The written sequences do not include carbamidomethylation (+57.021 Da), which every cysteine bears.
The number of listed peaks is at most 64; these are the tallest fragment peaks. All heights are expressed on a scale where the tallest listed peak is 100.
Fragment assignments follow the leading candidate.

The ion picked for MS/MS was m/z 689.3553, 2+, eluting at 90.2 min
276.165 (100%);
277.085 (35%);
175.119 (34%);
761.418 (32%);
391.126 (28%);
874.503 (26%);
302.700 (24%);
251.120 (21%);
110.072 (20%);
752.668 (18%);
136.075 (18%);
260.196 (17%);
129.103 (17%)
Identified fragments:
175.119 y(1) +R
276.165 y(2) +T
761.418 y(7)
874.503 y(8) +L
277.085 b(2) +M[+15.9949]E
391.126 b(3) +N
Rank 1: M[+15.9949]ENILTVIGDTR
Assignment confidence: 99%
Alternatives: n/a
Modifications: oxidation on M1
Calculated monoisotopic mass: 1376.6970 Da
Residues whose order the peaks leave open: M1-E2, T6-D10

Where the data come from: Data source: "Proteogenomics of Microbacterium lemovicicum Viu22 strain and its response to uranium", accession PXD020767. This one is from Microbacterium sp. LEw-1055. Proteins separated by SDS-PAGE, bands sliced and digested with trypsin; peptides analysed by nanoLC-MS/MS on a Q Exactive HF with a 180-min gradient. Conditions of this sample: strain: Viu22. Enzyme: trypsin. Instrument = Q Exactive HF.